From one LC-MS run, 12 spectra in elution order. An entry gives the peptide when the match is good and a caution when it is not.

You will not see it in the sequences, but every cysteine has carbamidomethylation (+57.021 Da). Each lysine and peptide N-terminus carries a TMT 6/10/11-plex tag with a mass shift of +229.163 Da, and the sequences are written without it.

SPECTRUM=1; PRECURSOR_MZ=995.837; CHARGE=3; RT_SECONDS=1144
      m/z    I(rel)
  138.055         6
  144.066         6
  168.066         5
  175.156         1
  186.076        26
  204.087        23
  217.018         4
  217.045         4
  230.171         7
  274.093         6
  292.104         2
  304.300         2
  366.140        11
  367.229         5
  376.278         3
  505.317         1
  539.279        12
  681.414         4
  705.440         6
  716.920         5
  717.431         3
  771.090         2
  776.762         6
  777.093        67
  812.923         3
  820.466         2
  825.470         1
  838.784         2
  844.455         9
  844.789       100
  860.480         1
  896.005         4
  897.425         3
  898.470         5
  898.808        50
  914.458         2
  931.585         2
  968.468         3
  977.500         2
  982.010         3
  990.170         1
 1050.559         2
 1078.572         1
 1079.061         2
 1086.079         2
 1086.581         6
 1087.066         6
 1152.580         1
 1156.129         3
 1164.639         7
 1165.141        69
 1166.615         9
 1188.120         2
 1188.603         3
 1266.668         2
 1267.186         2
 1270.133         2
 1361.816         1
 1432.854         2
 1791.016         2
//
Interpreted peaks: y1 376.28, y2 505.32, y4 705.44, y5 820.47, y8 1361.82, y8(2+) 681.41, y9 1432.85, y9(2+) 716.92, y12(2+) 860.48, y13 1791.02, y13(2+) 896.01, y15(2+) 982.01, b1 367.23, b3 539.28, b7 897.43, b8 968.47, b12(2+) 812.92, b15(2+) 977.50, HexNAc fragment oxonium 138.06, HexNAc fragment oxonium 144.07, HexNAc-2H2O oxonium 168.07, HexNAc-H2O oxonium 186.08, HexNAc oxonium 204.09, NeuAc-H2O oxonium 274.09, NeuAc oxonium 292.10, HexHexNAc oxonium 366.14, Y0(3+) 777.09, Y1(3+) 844.79, Y0(2+) 1165.14, Y1(2+) 1266.67, intact tag 230.17
Peptide candidates:
  HGDAASEAPSKDTVEK with O-linked sugar of composition HexNAc1Hex1NeuAc1 (+656.228 Da); the site is not settled (fairly confident, 90%)

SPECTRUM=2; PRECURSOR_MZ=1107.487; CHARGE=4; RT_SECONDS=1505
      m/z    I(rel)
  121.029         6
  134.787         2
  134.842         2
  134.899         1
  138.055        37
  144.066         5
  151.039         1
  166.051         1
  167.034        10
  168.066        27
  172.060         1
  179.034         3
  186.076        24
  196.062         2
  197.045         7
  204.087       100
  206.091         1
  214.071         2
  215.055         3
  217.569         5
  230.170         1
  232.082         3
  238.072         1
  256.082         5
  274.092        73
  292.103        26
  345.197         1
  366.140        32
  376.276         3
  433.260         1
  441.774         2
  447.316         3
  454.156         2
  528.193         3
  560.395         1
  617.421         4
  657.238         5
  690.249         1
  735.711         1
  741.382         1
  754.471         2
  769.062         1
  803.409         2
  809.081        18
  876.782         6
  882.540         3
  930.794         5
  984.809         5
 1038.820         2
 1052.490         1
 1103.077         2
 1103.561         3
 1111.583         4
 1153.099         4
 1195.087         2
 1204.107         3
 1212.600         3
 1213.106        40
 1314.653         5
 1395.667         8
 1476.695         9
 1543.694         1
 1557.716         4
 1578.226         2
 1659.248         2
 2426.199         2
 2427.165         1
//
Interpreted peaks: y1 376.28, y2 447.32, y3 560.40, y4 617.42, y5 754.47, y6 882.54, y6(2+) 441.77, b1 345.20, y6-NH3(2+) 433.26, HexNAc fragment oxonium 138.06, HexNAc fragment oxonium 144.07, HexNAc-2H2O oxonium 168.07, HexNAc-H2O oxonium 186.08, HexNAc oxonium 204.09, NeuAc-H2O oxonium 274.09, NeuAc oxonium 292.10, HexHexNAc oxonium 366.14, Hex2HexNAc oxonium 528.19, HexHexNAcNeuAc oxonium 657.24, Y0(3+) 741.38, Y1(3+) 809.08, Y2(3+) 876.78, Y3(3+) 930.79, Y4(3+) 984.81, Y5(3+) 1038.82, Y0(2+) 1111.58, Y1(2+) 1213.11, Y2(2+) 1314.65, Y3(2+) 1395.67, Y4(2+) 1476.70, intact tag 230.17
Peptide candidates:
  DAGYTN(HexNAc4Hex5NeuAc2)ATTTDQHGLAK (fairly confident, 90%)
Residues the ladder does not order: A2-D11

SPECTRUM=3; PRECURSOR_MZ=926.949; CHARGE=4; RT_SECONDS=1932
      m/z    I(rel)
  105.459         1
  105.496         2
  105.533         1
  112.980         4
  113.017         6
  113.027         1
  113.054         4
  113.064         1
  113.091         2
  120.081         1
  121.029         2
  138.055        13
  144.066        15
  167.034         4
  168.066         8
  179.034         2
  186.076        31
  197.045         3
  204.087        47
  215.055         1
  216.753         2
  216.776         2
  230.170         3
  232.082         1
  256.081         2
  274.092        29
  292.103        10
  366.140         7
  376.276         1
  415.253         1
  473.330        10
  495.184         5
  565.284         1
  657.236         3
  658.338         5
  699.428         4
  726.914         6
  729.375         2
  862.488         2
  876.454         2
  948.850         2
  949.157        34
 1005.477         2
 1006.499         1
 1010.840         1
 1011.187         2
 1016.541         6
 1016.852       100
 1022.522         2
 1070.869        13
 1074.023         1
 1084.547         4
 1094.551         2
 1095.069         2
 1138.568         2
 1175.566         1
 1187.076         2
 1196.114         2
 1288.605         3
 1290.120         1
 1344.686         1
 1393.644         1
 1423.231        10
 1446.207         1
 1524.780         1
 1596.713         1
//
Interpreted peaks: y1 376.28, y2 473.33, y4 699.43, y11(2+) 726.91, b2 415.25, b4 658.34, b5 729.38, b6 876.45, b7 1005.48, b11 1393.64, b18(2+) 1074.02, b20(2+) 1187.08, HexNAc fragment oxonium 138.06, HexNAc fragment oxonium 144.07, HexNAc-2H2O oxonium 168.07, HexNAc-H2O oxonium 186.08, HexNAc oxonium 204.09, NeuAc-H2O oxonium 274.09, NeuAc oxonium 292.10, HexHexNAc oxonium 366.14, HexHexNAcNeuAc oxonium 657.24, Y0(3+) 949.16, Y1(3+) 1016.85, Y0(2+) 1423.23, Y1(2+) 1524.78, immonium F 120.08, intact tag 230.17
Peptide candidates:
  GQQDAFEGTTEGPRPQAFPEPK, carrying O-linked sugar of composition HexNAc2Hex1NeuAc1 (+859.307 Da) at an undetermined site (fairly confident, 90%)

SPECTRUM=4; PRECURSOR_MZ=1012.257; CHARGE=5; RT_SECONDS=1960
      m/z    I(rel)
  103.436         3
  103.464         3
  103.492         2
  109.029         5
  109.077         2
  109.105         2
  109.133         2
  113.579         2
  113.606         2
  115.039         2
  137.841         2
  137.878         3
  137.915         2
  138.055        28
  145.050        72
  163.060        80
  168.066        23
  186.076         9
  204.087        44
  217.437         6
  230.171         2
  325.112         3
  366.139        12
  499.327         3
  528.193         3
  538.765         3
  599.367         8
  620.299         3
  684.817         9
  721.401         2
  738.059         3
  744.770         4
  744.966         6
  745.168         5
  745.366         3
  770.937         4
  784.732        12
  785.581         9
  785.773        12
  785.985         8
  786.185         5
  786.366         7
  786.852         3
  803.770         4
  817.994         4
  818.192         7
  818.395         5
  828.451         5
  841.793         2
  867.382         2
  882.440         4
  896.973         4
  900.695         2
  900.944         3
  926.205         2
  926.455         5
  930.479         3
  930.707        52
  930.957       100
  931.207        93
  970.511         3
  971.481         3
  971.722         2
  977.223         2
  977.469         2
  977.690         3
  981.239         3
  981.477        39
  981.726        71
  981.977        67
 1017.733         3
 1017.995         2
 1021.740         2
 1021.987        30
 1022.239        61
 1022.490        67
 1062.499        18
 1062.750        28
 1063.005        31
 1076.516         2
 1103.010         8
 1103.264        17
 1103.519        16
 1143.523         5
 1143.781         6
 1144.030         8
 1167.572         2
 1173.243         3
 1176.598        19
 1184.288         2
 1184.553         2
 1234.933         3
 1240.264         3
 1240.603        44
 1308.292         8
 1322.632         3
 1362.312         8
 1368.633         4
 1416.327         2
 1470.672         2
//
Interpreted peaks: y4(2+) 499.33, y6(2+) 599.37, y8(2+) 721.40, y9(2+) 770.94, y10(2+) 828.45, y11(2+) 896.97, y12(2+) 970.51, y16(2+) 1176.60, y16(3+) 784.73, y18(2+) 1322.63, HexNAc fragment oxonium 138.06, HexNAc-2H2O oxonium 168.07, HexNAc-H2O oxonium 186.08, HexNAc oxonium 204.09, HexHexNAc oxonium 366.14, Hex2HexNAc oxonium 528.19, Y1(5+) 744.77, Y1(4+) 930.71, Y2(4+) 981.48, Y3(4+) 1021.99, Y4(4+) 1062.50, Y1(3+) 1240.60, Y2(3+) 1308.29, Y3(3+) 1362.31, Y4(3+) 1416.33, intact tag 230.17, Y1(5+) M+1 744.97, Y1(5+) M+2 745.17, Y1(5+) M+3 745.37, Y1(4+) M+1 930.96, Y1(4+) M+2 931.21, Y2(4+) M+1 981.73, Y2(4+) M+2 981.98, Y3(4+) M+1 1022.24, Y3(4+) M+2 1022.49, Y4(4+) M+1 1062.75, Y4(4+) M+2 1063.01
Peptide candidates:
  N(HexNAc2Hex7)ATYGHYEPGEEFHDVEDAETYKK (fairly confident, 90%)
Residues the ladder does not order: N1-H6, Y7-E8, P9-E12, E17-D18, A19-E20, T21-K24

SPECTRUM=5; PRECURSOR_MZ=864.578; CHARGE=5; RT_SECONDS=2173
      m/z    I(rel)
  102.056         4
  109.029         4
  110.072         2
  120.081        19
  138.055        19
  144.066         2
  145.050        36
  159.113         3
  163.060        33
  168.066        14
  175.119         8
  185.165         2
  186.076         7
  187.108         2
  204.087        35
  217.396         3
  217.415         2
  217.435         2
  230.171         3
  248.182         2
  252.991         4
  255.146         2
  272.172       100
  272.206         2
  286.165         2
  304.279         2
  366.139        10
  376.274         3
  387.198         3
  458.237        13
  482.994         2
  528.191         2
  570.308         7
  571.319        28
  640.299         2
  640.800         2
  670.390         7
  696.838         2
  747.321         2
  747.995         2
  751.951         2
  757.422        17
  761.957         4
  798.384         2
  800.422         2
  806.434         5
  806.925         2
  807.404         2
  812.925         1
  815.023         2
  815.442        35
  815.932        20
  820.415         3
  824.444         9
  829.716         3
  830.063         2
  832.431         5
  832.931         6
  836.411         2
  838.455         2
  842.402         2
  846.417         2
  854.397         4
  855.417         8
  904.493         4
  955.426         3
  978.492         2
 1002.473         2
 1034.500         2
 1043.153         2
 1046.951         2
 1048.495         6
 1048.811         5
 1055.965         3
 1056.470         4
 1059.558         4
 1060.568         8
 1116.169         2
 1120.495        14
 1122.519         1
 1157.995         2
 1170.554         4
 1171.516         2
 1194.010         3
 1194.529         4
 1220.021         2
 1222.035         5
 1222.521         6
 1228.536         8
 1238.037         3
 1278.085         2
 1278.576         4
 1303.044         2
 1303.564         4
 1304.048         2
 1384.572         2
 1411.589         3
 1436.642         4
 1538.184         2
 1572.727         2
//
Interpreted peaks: none made
Peptide candidates: no reliable match

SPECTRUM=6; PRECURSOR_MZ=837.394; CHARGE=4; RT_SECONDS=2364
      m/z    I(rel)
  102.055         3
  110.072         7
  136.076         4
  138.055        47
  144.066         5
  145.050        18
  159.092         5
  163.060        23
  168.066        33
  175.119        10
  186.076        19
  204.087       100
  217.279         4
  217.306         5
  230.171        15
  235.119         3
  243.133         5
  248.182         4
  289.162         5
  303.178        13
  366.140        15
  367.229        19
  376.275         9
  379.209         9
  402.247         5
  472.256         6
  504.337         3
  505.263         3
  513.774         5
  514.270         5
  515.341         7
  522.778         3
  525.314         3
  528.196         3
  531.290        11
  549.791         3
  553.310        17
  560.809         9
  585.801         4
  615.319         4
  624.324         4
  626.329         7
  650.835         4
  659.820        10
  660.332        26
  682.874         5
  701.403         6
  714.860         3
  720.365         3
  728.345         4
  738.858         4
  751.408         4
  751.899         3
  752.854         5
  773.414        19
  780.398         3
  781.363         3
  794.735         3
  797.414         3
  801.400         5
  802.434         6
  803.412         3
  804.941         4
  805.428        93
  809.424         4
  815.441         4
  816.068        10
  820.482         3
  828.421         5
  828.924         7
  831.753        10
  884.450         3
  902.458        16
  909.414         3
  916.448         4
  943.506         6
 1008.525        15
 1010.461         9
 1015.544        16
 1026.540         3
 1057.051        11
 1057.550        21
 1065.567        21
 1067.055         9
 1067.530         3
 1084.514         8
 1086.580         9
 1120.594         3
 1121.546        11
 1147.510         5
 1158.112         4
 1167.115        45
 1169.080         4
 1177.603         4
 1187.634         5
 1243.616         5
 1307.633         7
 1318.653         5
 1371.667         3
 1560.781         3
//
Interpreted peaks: y1 175.12, y2 289.16, y3 402.25, y4 531.29, y5 660.33, y6 773.41, y7 902.46, y8 1015.54, y9 1086.58, y10 1187.63, b3 515.34, b5 701.40, b6 815.44, b7 943.51, y7-H2O 884.45, y10-NH3(2+) 585.80, b8-H2O 1026.54, HexNAc fragment oxonium 138.06, HexNAc fragment oxonium 144.07, HexNAc-2H2O oxonium 168.07, HexNAc-H2O oxonium 186.08, HexNAc oxonium 204.09, HexHexNAc oxonium 366.14, Hex2HexNAc oxonium 528.20, Y0(2+) 1065.57, Y1(2+) 1167.12, int. LE 243.13, immonium E 102.06, intact tag 230.17
Peptide candidates:
  TLAGEN(HexNAc2Hex5)QTALEIEELNR (fairly confident, 90%)
Taxon: Rattus norvegicus
Residues the ladder does not order: T1-A3, G4-E5

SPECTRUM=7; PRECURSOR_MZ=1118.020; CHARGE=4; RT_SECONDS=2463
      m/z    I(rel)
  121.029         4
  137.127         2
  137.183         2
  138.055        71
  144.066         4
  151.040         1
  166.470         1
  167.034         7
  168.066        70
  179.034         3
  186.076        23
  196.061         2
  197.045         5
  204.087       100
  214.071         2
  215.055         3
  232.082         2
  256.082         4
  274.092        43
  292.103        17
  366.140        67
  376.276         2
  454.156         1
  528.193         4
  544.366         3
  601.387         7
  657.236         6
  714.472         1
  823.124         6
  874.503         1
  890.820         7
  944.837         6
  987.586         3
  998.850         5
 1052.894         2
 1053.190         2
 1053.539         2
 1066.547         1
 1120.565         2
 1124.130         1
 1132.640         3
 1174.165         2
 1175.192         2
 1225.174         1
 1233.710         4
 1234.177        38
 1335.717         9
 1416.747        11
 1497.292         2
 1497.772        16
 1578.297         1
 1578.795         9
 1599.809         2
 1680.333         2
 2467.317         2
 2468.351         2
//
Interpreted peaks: y1 376.28, y3 544.37, y4 601.39, y5 714.47, y6 874.50, y7 987.59, HexNAc fragment oxonium 138.06, HexNAc fragment oxonium 144.07, HexNAc-2H2O oxonium 168.07, HexNAc-H2O oxonium 186.08, HexNAc oxonium 204.09, NeuAc-H2O oxonium 274.09, NeuAc oxonium 292.10, HexHexNAc oxonium 366.14, Hex2HexNAc oxonium 528.19, HexHexNAcNeuAc oxonium 657.24, Y1(3+) 823.12, Y2(3+) 890.82, Y3(3+) 944.84, Y4(3+) 998.85, Y0(2+) 1132.64, Y1(2+) 1234.18, Y2(2+) 1335.72, Y3(2+) 1416.75, Y4(2+) 1497.77, Y5(2+) 1578.80
Peptide candidates:
  KN(HexNAc4Hex5NeuAc2)STLCDLCIGPAK (fairly confident, 90%)
Residues the ladder does not order: K1-D7, P12-A13

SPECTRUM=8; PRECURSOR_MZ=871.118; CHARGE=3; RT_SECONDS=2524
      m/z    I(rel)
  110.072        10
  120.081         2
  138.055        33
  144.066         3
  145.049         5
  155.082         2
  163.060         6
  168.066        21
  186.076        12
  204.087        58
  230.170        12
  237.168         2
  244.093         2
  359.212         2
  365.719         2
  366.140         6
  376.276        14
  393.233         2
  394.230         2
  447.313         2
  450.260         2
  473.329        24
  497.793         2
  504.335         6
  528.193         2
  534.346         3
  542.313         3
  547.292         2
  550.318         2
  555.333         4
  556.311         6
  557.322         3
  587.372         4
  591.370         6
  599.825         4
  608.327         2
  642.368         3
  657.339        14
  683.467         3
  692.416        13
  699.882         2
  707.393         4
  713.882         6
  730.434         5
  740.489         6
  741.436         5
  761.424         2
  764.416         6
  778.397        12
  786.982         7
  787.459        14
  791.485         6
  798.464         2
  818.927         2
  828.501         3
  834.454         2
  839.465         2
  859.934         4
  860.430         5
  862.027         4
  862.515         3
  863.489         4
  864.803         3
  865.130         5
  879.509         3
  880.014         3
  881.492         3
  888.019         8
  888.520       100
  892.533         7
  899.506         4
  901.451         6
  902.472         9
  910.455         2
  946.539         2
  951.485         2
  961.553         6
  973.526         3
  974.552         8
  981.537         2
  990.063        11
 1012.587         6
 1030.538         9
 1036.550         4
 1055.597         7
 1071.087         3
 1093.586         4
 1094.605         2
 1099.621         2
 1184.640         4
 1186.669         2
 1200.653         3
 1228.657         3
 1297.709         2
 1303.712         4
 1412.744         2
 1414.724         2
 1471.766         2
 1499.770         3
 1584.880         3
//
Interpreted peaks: y1 376.28, y2 473.33, y2(2+) 237.17, y4 683.47, y5 740.49, y8-NH3(2+) 550.32, HexNAc fragment oxonium 138.06, HexNAc fragment oxonium 144.07, HexNAc-2H2O oxonium 168.07, HexNAc-H2O oxonium 186.08, HexNAc oxonium 204.09, HexHexNAc oxonium 366.14, Hex2HexNAc oxonium 528.19, Y0(2+) 786.98, Y1(2+) 888.52, Y1+Fuc(2+) 961.55, Y2(2+) 990.06, Y3(2+) 1071.09, int. GP 155.08, immonium F 120.08, intact tag 230.17
Peptide candidates:
  N(HexNAc2Hex3Fuc1)LTFQGPLPK (fairly confident, 90%)
Taxon: Rattus norvegicus
Residues the ladder does not order: N1-Q5, P7-L8

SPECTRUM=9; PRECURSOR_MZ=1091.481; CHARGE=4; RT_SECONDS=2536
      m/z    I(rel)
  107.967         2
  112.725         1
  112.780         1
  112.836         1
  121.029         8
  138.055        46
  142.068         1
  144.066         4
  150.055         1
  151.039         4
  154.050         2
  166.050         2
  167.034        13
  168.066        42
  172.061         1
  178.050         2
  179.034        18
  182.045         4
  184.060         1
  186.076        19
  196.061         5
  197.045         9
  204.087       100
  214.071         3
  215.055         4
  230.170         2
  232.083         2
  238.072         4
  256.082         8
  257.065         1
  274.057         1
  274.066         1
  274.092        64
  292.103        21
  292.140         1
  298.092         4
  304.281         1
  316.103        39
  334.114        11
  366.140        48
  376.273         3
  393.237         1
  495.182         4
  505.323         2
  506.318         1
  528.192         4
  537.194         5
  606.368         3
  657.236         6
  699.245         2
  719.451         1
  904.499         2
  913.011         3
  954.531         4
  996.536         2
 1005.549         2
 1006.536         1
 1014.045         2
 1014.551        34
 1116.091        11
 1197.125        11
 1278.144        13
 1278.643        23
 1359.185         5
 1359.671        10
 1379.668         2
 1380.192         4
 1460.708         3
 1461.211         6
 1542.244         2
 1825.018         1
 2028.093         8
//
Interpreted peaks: y1 376.27, y2 505.32, y3 606.37, y4 719.45, b1 393.24, b2 506.32, HexNAc fragment oxonium 138.06, HexNAc fragment oxonium 144.07, HexNAc-2H2O oxonium 168.07, HexNAc-H2O oxonium 186.08, HexNAc oxonium 204.09, NeuAc-H2O oxonium 274.09, NeuAc oxonium 292.10, HexHexNAc oxonium 366.14, Hex2HexNAc oxonium 528.19, HexHexNAcNeuAc oxonium 657.24, Y0(2+) 913.01, Y1(2+) 1014.55, Y2(2+) 1116.09, Y3(2+) 1197.13, Y4(2+) 1278.14, Y5(2+) 1359.19, Y0 1825.02, Y1 2028.09, intact tag 230.17, Y4(2+) M+1 1278.64
Peptide candidates:
  YLNETQQLTEK, glycosylated (about 2538 Da of glycan, composition uncertain) (fairly confident, 90%)

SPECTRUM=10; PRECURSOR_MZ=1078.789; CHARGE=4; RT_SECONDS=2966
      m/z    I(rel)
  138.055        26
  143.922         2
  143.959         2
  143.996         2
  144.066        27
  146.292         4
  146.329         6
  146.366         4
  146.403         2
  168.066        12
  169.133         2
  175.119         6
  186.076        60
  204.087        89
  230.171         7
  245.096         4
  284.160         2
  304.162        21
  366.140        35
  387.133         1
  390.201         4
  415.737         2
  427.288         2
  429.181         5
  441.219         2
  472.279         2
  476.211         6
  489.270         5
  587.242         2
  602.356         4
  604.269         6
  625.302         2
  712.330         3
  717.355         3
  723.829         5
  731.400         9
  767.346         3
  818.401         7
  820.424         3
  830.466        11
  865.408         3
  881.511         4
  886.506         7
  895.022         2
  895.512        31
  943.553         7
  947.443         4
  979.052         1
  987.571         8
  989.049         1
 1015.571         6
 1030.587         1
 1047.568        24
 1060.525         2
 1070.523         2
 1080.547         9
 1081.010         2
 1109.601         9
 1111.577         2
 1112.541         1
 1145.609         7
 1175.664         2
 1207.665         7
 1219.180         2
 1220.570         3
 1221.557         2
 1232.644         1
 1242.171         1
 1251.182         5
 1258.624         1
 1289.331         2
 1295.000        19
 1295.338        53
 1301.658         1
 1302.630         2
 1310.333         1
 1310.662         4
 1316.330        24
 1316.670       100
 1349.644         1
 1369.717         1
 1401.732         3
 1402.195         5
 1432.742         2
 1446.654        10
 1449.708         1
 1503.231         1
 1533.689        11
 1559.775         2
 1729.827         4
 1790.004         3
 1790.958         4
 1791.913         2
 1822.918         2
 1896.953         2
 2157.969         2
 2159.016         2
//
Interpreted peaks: y1 175.12, y2 304.16, y4 476.21, y5 604.27, y6 717.36, y7 818.40, y8 947.44, y9 1060.53, y10 1220.57, y12 1446.65, y12(2+) 723.83, y13 1533.69, y13(2+) 767.35, y15 1729.83, y15(2+) 865.41, y19 2157.97, b1 390.20, b2 489.27, b3 602.36, b4 731.40, b5 830.47, b6 943.55, b7 1030.59, b8 1145.61, b9 1232.64, b11 1432.74, b12 1790.00, b12(2+) 895.51, b16(2+) 1109.60, b18(2+) 1207.67, b19(2+) 1251.18, y5-NH3 587.24, b12-H2O(2+) 886.51, b14-NH3(2+) 979.05, b19-H2O(2+) 1242.17, HexNAc fragment oxonium 138.06, HexNAc fragment oxonium 144.07, HexNAc-2H2O oxonium 168.07, HexNAc-H2O oxonium 186.08, HexNAc oxonium 204.09, HexHexNAc oxonium 366.14, Y0(3+) 1316.33, int. PM(ox) 245.10, int. PVS 284.16, int. PEC 387.13, int. PSPM(ox) 429.18, int. PM(ox)PV 441.22, int. PSPM(ox)PV 625.30, intact tag 230.17, Y0(3+) M+1 1316.67
Peptide candidates:
  CVLEVISDSLSKPSPM(ox)PVSPECLETLQGDER + O-linked sugar of composition HexNAc1Hex1 (+365.132 Da) (site open) (fairly confident, 90%)

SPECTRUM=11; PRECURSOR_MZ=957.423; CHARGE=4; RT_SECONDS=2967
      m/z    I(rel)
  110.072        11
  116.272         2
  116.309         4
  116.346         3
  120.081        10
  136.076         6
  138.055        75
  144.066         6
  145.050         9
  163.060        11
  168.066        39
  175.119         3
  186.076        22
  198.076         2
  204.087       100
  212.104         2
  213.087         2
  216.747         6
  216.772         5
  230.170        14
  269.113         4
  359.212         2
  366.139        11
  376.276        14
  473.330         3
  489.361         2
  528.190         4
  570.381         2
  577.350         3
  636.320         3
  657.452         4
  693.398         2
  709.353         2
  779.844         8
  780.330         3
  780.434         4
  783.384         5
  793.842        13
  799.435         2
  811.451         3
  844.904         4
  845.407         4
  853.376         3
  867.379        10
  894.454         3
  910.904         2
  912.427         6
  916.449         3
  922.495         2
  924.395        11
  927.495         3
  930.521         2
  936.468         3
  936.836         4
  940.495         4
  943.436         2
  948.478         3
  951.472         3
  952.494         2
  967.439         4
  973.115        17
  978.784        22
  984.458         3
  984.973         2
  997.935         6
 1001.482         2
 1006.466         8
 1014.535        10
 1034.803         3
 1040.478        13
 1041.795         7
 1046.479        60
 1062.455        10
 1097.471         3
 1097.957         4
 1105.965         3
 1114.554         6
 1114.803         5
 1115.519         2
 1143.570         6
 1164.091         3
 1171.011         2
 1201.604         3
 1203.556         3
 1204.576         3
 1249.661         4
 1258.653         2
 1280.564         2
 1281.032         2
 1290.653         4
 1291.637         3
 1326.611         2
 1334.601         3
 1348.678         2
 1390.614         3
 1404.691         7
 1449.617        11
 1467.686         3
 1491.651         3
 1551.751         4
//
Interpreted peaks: y1 376.28, y3 577.35, y5 811.45, y6 940.50, y8 1201.60, y9 1348.68, b1 359.21, b3 636.32, b4 783.38, b5 912.43, b6 1040.48, b7 1203.56, b8 1334.60, b9 1449.62, b10(2+) 793.84, b11(2+) 867.38, b12(2+) 924.40, b13(2+) 997.94, b14(2+) 1062.46, b15(2+) 1105.97, y6-H2O 922.50, b15-NH3(2+) 1097.47, HexNAc fragment oxonium 138.06, HexNAc fragment oxonium 144.07, HexNAc-2H2O oxonium 168.07, HexNAc-H2O oxonium 186.08, HexNAc oxonium 204.09, HexHexNAc oxonium 366.14, Hex2HexNAc oxonium 528.19, Y0(3+) 978.78, Y1(3+) 1046.48, Y0(2+) 1467.69, immonium H 110.07, immonium F 120.08, immonium Y 136.08, intact tag 230.17
Peptide candidates:
  ENYFEQYMDHFNFESFSN(HexNAc2Hex3)K (fairly confident, 90%)
Taxon: Rattus norvegicus
Residues the ladder does not order: N2-Y3, S17-N18

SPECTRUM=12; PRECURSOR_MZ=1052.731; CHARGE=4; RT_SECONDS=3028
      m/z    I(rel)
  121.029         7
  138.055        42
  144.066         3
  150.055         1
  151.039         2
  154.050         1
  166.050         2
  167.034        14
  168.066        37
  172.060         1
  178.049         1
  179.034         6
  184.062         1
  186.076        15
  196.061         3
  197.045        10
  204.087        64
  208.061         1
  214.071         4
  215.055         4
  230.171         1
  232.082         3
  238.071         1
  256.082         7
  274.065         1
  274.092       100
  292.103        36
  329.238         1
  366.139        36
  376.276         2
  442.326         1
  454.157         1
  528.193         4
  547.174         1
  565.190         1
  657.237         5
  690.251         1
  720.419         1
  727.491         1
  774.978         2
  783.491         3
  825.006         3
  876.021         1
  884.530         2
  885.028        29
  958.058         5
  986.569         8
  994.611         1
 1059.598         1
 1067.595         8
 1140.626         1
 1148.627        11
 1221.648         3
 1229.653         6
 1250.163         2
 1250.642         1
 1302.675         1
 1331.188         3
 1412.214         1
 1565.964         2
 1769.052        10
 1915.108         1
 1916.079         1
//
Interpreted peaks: y1 376.28, b1 329.24, b2 442.33, b5 727.49, HexNAc fragment oxonium 138.06, HexNAc fragment oxonium 144.07, HexNAc-2H2O oxonium 168.07, HexNAc-H2O oxonium 186.08, HexNAc oxonium 204.09, NeuAc-H2O oxonium 274.09, NeuAc oxonium 292.10, HexHexNAc oxonium 366.14, Hex2HexNAc oxonium 528.19, HexHexNAcNeuAc oxonium 657.24, Y0(2+) 783.49, Y1(2+) 885.03, Y1+Fuc(2+) 958.06, Y2(2+) 986.57, Y2+Fuc(2+) 1059.60, Y3(2+) 1067.60, Y4(2+) 1148.63, Y5(2+) 1229.65, Y0 1565.96, Y1 1769.05, Y1+Fuc 1915.11, intact tag 230.17
Peptide candidates:
  VLTLAN(HexNAc4Hex5Fuc1NeuAc3)FTTK (fairly confident, 90%)
Taxon: Rattus norvegicus
Residues the ladder does not order: T3-A5, N6-T9

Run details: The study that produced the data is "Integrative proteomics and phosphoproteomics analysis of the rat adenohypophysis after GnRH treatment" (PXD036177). Origin (species): Rattus norvegicus. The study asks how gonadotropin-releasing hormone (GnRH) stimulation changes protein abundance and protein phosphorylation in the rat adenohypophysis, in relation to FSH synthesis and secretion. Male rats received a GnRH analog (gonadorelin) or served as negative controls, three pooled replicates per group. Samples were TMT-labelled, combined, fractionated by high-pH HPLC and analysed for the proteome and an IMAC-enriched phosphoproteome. The sample: material: adenohypophysis; multiplexed conditions: negative control and GnRH (gonadorelin) treated. The protease used was trypsin. Fragmentation by HCD; spectra measured on Q Exactive HF.